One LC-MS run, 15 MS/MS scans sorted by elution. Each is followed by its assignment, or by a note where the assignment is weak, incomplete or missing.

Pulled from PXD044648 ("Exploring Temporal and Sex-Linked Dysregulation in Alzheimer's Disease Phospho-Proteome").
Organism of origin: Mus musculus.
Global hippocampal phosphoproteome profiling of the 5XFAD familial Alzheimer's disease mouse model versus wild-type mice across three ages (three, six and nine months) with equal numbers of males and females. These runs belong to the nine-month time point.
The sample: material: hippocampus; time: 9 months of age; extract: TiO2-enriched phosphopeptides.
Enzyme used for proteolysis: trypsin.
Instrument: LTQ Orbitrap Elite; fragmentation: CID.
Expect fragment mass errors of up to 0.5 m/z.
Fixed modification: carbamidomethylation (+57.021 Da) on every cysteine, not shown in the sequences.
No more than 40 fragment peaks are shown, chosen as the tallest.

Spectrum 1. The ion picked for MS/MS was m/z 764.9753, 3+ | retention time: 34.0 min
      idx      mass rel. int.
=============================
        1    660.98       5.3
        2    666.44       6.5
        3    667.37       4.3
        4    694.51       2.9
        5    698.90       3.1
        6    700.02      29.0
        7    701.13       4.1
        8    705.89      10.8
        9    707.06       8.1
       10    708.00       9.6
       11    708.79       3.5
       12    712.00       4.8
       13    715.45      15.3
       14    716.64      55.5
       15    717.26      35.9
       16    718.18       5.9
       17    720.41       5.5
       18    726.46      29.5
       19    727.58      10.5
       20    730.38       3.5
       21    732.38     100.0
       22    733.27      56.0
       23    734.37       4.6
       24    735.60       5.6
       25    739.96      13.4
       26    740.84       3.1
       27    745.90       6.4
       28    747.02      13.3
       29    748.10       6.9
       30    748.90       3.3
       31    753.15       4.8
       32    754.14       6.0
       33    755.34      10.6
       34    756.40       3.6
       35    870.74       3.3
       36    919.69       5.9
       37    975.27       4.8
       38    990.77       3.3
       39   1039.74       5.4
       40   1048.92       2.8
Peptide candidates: no reliable match
Neutral mass: 2291.904 Da

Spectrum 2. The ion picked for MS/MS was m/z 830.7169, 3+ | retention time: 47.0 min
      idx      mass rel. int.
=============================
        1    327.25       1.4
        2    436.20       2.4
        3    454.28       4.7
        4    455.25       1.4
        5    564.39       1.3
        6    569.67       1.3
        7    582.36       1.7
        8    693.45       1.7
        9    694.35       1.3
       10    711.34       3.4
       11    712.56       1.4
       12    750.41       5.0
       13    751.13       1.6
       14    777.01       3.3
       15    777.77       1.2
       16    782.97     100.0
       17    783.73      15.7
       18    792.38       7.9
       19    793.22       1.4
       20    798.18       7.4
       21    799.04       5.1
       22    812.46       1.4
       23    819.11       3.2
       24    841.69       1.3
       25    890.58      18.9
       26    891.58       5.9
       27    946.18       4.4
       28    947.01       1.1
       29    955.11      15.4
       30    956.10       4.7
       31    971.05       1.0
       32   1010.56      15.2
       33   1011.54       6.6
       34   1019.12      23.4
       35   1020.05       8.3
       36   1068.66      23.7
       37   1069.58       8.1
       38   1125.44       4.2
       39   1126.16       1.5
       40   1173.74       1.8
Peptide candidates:
1. GSPIVQEPEEASEPKEESS[+79.9663]PRK (moderate, 75%)
2. GSPIVQEPEEASEPKEES[+79.9663]SPRK (very low, 20%)
These differ only in where the modification sits.
Neutral mass: 2489.129 Da
Assignments (best match): b5-H2O (436.20), b5 (454.28), b5 13C (455.25), b6 (582.36), b7 (711.34), y20+++ (782.97), y15++ (890.58), y16++ (955.11), y17++ (1019.12), y18++ (1068.66)

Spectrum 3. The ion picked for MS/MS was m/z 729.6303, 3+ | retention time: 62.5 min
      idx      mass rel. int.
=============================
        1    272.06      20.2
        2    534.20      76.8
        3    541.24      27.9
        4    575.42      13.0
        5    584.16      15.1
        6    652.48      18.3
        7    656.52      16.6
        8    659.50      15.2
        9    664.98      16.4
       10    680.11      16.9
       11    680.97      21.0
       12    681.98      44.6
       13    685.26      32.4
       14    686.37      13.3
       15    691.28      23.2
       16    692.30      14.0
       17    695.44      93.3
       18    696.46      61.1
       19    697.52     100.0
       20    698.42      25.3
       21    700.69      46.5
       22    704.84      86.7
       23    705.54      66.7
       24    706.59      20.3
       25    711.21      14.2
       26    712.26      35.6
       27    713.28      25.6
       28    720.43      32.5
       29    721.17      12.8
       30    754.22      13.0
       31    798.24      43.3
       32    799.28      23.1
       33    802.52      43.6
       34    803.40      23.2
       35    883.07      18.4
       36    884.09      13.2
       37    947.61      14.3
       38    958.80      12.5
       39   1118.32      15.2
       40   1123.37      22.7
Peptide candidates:
1. SSS[+79.9663]EITLSECDVEEPGDPR (low, 40%)
2. SS[+79.9663]SEITLSECDVEEPGDPR (very low, 35%)
3. S[+79.9663]SSEITLSECDVEEPGDPR (very low, 10%)
These differ only in where the modification sits.
Neutral mass: 2185.869 Da
Assignments (best match): y2 (272.06), y5 (541.24), b5 (584.16), b6 (685.26), b6 13C (686.37), y12++ (695.44), b7 (798.24), y7 (799.28), y14++ (802.52), b17++ (958.80)

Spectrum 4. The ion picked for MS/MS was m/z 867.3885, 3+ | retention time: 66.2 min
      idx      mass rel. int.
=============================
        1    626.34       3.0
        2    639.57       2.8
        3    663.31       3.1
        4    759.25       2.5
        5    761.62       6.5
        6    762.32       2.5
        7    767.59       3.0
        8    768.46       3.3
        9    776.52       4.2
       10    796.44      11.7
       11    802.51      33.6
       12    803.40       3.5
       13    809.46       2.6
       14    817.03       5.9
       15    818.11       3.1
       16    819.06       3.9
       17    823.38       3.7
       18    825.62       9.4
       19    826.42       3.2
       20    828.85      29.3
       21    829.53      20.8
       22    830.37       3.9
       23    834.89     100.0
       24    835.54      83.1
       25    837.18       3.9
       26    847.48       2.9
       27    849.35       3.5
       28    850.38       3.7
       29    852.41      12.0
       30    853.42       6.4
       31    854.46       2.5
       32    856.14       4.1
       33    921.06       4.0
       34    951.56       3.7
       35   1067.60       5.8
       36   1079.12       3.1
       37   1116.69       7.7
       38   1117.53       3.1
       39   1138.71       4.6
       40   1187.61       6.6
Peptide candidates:
1. KGS[+79.9663]SEES[+79.9663]VDEDRGLVPEPLPTAK (very low, 30%)
2. KGSS[+79.9663]EES[+79.9663]VDEDRGLVPEPLPTAK (very low, 30%)
3. KGS[+79.9663]S[+79.9663]EESVDEDRGLVPEPLPTAK (very low, 25%)
These differ only in where the modification sits.
Neutral mass: 2599.144 Da
Assignments (best match): y6 (626.34), y12++ (639.57), b14-H3PO4++ (776.52), b14++ (825.62), prec-H3PO4+++ (834.89), y8-NH3 (835.54), y8 (852.41), y8 13C (853.42), y9 (951.56), y22-H3PO4++ (1187.61)

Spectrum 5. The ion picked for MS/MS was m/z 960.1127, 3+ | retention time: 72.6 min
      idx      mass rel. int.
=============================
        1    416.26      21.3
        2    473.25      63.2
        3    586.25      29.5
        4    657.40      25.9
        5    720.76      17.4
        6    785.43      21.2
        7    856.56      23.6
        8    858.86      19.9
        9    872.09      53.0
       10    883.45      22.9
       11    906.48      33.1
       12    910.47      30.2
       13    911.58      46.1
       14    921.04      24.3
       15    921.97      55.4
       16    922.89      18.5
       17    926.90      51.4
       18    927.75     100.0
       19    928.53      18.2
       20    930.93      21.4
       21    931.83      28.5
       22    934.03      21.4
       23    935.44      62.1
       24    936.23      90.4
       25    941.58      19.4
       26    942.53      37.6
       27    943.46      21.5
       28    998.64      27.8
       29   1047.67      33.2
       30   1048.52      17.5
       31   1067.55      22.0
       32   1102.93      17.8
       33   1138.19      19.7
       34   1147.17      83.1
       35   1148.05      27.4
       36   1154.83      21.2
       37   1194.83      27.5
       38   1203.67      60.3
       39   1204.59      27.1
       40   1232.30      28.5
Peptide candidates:
1. SAEPLANTVLAS[+79.9663]ETEEEGNAQALGPTAK (low, 60%)
2. SAEPLANTVLASET[+79.9663]EEEGNAQALGPTAK (very low, 25%)
These differ only in where the modification sits.
Neutral mass: 2877.316 Da
Assignments (best match): y4 (416.26), y5 (473.25), y6 (586.25), y7 (657.40), y8 (785.43), y9 (856.56), b9 (883.45), y17++ (906.48), prec-H3PO4+++ (927.75), y19++ or b20-H3PO4++ (998.64), b20++ (1047.67), b11 (1067.55), b22-H2O++ (1138.19), b22++ (1147.17), b23-H3PO4++ (1154.83), b23++ (1203.67), b24++ (1232.30)

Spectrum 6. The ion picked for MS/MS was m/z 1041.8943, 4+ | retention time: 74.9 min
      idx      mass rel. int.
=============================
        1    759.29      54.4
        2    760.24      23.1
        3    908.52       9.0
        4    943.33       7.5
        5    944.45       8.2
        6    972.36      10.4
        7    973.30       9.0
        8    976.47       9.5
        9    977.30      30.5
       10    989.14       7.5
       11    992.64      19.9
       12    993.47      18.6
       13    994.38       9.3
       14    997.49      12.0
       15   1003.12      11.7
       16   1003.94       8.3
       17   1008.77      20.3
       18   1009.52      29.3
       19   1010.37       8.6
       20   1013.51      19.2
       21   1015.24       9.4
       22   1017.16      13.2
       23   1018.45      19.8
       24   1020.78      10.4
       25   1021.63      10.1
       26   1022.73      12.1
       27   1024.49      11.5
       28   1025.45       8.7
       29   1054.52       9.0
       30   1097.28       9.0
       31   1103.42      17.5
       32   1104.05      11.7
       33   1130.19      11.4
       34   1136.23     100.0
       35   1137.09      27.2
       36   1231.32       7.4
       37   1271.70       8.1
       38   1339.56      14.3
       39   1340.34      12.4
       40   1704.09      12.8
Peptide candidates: unknown
Neutral mass: 4163.548 Da

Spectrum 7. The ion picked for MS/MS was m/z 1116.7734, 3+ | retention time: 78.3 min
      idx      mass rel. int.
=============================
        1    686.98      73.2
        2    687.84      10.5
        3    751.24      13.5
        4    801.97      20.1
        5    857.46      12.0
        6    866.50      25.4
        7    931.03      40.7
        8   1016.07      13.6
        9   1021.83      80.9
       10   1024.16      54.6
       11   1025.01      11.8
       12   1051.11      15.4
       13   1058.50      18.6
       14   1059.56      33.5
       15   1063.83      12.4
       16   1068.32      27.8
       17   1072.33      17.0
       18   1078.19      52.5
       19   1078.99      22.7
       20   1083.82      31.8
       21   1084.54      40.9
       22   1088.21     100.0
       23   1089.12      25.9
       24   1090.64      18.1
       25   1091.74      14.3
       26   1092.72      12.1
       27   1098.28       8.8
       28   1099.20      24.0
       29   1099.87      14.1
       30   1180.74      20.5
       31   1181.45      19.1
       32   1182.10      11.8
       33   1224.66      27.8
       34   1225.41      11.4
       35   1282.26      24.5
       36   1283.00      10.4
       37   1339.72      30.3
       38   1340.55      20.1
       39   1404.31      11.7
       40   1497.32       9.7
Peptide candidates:
1. TS[+79.9663]SWEDDSWGAWEETEPREPEEEGNTSK (low, 40%)
2. TSS[+79.9663]WEDDSWGAWEETEPREPEEEGNTSK (very low, 35%)
3. T[+79.9663]SSWEDDSWGAWEETEPREPEEEGNTSK (very low, 20%)
These differ only in where the modification sits.
Neutral mass: 3347.298 Da
Assignments (best match): y12++ (686.98), y13++ (751.24), y14++ (801.97), y15-H2O++ (857.46), y15++ (866.50), y16++ (931.03), y17++ (1024.16), y18++ (1059.56), prec-H3PO4+++ (1084.54), y19++ (1088.21), y20++ (1181.45), y21++ (1224.66), y22++ (1282.26), y23++ (1339.72), y24++ (1404.31), y25++ (1497.32)

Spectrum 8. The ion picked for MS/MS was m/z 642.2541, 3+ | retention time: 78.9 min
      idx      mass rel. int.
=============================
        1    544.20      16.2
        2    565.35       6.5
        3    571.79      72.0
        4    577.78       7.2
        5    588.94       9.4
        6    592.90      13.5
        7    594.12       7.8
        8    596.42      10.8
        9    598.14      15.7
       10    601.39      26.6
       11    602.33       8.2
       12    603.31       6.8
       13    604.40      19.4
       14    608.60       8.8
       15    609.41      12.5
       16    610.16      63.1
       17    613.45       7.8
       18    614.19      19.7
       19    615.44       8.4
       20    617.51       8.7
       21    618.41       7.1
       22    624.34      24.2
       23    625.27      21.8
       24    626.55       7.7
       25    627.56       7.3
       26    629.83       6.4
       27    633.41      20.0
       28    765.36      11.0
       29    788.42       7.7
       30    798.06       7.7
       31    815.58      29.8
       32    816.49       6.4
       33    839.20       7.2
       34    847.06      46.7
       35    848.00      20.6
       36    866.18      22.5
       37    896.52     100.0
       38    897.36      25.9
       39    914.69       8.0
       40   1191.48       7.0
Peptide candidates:
1. ILDQMPAT[+79.9663]PSS[+79.9663]PMYVD (low, 45%)
2. ILDQMPAT[+79.9663]PS[+79.9663]SPMYVD (very low, 5%)
3. ILDQMPATPS[+79.9663]S[+79.9663]PMYVD (very low, 5%)
These differ only in where the modification sits.
Neutral mass: 1923.740 Da
Assignments (best match): b5 (601.39), y5 (624.34), b13++ (765.36), b14-H3PO4++ (798.06), b14++ (847.06), b15++ (896.52)

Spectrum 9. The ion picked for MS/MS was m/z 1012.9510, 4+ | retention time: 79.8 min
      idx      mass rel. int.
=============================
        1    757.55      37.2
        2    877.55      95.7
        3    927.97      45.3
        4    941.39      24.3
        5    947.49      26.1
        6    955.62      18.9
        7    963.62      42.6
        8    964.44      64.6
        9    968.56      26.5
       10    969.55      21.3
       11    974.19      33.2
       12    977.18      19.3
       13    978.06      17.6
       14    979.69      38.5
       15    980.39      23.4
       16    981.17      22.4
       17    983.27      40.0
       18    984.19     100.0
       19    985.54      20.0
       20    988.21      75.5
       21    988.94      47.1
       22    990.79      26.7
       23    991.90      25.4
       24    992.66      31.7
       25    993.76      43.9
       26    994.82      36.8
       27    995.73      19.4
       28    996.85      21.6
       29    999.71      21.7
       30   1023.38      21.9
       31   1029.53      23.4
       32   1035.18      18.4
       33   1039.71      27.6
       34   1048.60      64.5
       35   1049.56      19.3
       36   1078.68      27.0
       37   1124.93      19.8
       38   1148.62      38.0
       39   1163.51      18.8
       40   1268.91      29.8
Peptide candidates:
1. NQEGLCDFPS[+79.9663]PENSQGILQTPDIASPSADRPEGEGQK (low, 40%)
2. NQEGLCDFPSPENS[+79.9663]QGILQTPDIASPSADRPEGEGQK (very low, 20%)
These differ only in where the modification sits.
Neutral mass: 4047.775 Da
Assignments (best match): y17++ (877.55), y18++ (927.97), y27+++ (941.39), b8 (964.44), prec-H3PO4++++ (988.94), y20++ (1048.60), b20++ (1148.62)

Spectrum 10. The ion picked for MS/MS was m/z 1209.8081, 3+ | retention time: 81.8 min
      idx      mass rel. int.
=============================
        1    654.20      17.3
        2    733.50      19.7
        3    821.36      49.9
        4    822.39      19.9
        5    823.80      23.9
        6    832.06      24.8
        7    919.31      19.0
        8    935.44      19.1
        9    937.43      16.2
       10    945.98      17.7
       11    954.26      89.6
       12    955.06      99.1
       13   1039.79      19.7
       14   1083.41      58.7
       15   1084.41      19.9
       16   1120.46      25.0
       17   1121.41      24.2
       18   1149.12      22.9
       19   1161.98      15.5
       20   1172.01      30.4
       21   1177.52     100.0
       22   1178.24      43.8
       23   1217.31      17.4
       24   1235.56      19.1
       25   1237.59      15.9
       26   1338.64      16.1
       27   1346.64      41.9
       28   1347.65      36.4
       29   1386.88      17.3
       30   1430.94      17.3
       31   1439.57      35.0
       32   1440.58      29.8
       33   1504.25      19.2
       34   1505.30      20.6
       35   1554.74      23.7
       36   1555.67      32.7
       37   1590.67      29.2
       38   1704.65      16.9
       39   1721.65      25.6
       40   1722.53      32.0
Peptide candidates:
1. GQTYATEWS[+79.9663]DDESGNPFGGNEANGGANPFEDDAK (low, 50%)
2. GQTYATEWSDDES[+79.9663]GNPFGGNEANGGANPFEDDAK (very low, 20%)
3. GQTYAT[+79.9663]EWSDDESGNPFGGNEANGGANPFEDDAK (very low, 5%)
4. GQT[+79.9663]YATEWSDDESGNPFGGNEANGGANPFEDDAK (very low, 5%)
These differ only in where the modification sits.
Neutral mass: 3626.402 Da
Assignments (best match): y7 (821.36), y7 13C (822.39), y17++ (832.06), b8-H2O (919.31), y8 (935.44), b8 (937.43), y19++ (954.26), y21++ (1039.79), y22++ (1083.41), y11 (1120.46), b21++ (1161.98), prec-H3PO4+++ (1177.52), y29-H3PO4++ (1505.30), b30++ (1590.67), b15-NH3 (1704.65), b15 or y32++ (1721.65)

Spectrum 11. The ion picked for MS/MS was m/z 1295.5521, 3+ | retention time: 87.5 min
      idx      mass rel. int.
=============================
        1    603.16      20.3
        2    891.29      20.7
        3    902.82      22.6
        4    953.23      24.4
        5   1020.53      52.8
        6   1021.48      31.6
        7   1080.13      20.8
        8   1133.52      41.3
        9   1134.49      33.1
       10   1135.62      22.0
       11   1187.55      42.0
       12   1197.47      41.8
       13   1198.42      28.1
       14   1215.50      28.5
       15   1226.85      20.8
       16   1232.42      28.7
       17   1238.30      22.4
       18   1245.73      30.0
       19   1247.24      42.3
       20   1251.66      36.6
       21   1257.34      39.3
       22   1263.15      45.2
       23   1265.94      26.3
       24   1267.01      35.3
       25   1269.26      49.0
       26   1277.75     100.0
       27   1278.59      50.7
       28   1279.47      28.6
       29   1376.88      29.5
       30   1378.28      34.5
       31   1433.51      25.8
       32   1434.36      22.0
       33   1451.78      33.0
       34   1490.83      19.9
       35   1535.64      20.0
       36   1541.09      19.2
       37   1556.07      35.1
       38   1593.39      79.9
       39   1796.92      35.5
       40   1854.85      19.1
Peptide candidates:
1. S[+79.9663]MSEDAGPQESNPSADDFTSESTSDVLNTSLETVTR (low, 40%)
2. SMS[+79.9663]EDAGPQESNPSADDFTSESTSDVLNTSLETVTR (very low, 20%)
3. SMSEDAGPQES[+79.9663]NPSADDFTSESTSDVLNTSLETVTR (very low, 15%)
4. SMSEDAGPQESNPS[+79.9663]ADDFTSESTSDVLNTSLETVTR (very low, 5%)
These differ only in where the modification sits.
Neutral mass: 3883.634 Da
Assignments (best match): b6-H3PO4 (603.16), y9 (1020.53), y9 13C (1021.48), y10 (1133.52), y10 13C (1134.49), b12-H3PO4 or y11-NH3 (1215.50), y11 (1232.42), y23++ (1238.30), prec-H3PO4+++ (1263.15), b24++ (1269.26), y24-H2O++ or b25-H3PO4++ (1277.75), b26++ (1376.88), b27++ (1433.51), y27++ (1451.78), y14 (1535.64), b29++ (1541.09)

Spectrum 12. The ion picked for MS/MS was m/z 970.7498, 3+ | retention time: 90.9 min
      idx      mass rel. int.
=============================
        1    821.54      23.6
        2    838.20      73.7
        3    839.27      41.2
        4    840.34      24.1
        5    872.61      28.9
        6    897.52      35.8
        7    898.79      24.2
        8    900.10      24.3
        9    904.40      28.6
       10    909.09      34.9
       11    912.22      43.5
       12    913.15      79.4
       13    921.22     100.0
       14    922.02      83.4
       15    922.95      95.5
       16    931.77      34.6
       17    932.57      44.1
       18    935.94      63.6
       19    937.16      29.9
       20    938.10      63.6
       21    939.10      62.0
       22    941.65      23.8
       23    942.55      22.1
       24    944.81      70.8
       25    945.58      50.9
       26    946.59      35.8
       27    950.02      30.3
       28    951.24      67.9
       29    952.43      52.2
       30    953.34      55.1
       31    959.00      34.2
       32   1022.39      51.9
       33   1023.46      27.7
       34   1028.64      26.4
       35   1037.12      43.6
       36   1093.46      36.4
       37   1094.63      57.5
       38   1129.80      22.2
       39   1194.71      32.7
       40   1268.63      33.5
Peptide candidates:
1. SEPSS[+79.9663]PDHGSSAIEQDLAALDAEM[+15.9949]TQK (low, 55%)
2. SEPS[+79.9663]SPDHGSSAIEQDLAALDAEM[+15.9949]TQK (very low, 15%)
3. S[+79.9663]EPSSPDHGSSAIEQDLAALDAEM[+15.9949]TQK (very low, 10%)
These differ only in where the modification sits.
Neutral mass: 2909.228 Da
Assignments (best match): y7 (838.20), y7 13C (839.27), y25+++ (898.79), prec-H3PO4+++ (938.10), y26+++ (941.65), b18++ (944.81), y8 (951.24), y8 13C (952.43), y9 (1022.39), y9 13C (1023.46), b20++ (1037.12), y10 (1093.46), b21++ (1094.63), b22++ (1129.80), b23++ (1194.71)

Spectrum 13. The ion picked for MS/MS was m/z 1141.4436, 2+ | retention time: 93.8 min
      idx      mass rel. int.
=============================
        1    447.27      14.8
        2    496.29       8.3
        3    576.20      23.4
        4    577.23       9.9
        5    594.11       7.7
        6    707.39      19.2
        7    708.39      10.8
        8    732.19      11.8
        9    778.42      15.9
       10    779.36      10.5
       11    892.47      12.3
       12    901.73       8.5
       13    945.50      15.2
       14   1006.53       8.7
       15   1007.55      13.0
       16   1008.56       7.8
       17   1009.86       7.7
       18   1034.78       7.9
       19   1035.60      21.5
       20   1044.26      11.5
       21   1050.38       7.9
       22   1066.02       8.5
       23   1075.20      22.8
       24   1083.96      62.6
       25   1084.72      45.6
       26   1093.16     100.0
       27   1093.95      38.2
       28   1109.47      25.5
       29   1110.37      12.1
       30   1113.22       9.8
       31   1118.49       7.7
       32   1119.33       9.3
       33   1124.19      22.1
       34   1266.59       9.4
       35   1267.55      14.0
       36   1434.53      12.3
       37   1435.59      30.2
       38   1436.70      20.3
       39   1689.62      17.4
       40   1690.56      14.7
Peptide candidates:
1. S[+79.9663]PESLSS[+79.9663]PAMEDLAMEWGGK (moderate, 65%)
2. S[+79.9663]PESLS[+79.9663]SPAMEDLAMEWGGK (very low, 20%)
3. SPESLS[+79.9663]S[+79.9663]PAMEDLAMEWGGK (very low, 5%)
These differ only in where the modification sits.
Neutral mass: 2280.873 Da
Assignments (best match): y4 (447.27), b5-H3PO4 (496.29), y5 or b5-H2O (576.20), b5 (594.11), y6 (707.39), y6 13C (708.39), y7 (778.42), y16-H2O++ (892.47), y16++ (901.73), b8 (945.50), y9 (1006.53), y18++ (1009.86), y10-NH3 (1118.49), a10 (1119.33), y11 (1266.59), y13 (1434.53)

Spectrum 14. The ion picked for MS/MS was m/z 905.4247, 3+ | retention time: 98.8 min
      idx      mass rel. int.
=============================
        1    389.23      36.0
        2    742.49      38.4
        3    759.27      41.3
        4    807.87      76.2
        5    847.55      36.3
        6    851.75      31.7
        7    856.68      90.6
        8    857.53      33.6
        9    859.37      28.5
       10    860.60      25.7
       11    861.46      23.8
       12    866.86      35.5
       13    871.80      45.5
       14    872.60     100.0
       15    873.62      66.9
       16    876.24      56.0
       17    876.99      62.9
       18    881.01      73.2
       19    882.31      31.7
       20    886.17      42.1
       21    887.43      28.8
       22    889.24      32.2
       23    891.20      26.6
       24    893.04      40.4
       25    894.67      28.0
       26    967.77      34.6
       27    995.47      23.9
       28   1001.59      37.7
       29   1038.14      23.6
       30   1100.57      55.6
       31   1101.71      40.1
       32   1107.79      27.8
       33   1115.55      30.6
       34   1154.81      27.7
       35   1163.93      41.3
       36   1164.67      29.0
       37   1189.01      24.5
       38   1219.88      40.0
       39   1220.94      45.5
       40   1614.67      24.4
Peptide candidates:
1. LSNGS[+79.9663]IDSTDDTSQIVELQELLEK (very low, 25%)
2. LS[+79.9663]NGSIDSTDDTSQIVELQELLEK (very low, 20%)
3. LSNGSIDS[+79.9663]TDDTSQIVELQELLEK (very low, 20%)
4. LSNGSIDSTDDTS[+79.9663]QIVELQELLEK (very low, 15%)
These differ only in where the modification sits.
Neutral mass: 2713.252 Da
Assignments (best match): y3 (389.23), b14-H2O++ (742.49), y6 or b15-H3PO4++ (759.27), b15++ (807.87), y8 (1001.59), y9 (1100.57), y9 13C (1101.71), b21-H2O++ (1154.81), b21++ (1163.93), b22++ (1219.88), b15 (1614.67)

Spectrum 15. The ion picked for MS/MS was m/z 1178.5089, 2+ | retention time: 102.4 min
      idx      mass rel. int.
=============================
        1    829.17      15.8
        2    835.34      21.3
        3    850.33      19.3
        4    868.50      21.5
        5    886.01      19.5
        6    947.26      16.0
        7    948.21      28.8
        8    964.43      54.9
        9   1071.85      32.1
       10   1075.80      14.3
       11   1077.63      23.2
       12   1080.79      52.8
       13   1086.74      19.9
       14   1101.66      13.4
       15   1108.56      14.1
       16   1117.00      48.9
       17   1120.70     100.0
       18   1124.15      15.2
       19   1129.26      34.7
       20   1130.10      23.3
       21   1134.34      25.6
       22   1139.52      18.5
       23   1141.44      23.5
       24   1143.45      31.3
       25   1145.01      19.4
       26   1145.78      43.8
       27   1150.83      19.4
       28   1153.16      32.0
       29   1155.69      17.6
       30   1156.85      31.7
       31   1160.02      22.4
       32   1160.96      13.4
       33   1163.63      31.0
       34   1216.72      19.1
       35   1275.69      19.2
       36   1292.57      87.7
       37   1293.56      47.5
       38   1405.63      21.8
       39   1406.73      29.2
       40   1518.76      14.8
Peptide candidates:
1. S[+79.9663]ASSS[+79.9663]EELINTLNFLDEAQK (very low, 25%)
2. S[+79.9663]ASS[+79.9663]SEELINTLNFLDEAQK (very low, 20%)
3. S[+79.9663]AS[+79.9663]SSEELINTLNFLDEAQK (very low, 20%)
4. SAS[+79.9663]SS[+79.9663]EELINTLNFLDEAQK (very low, 10%)
These differ only in where the modification sits.
Neutral mass: 2355.003 Da
Assignments (best match): y7 (850.33), y8 (964.43), y9 (1077.63), prec-H3PO4++ (1129.26), y11 (1292.57), y11 13C (1293.56), y12 (1405.63), y13 (1518.76)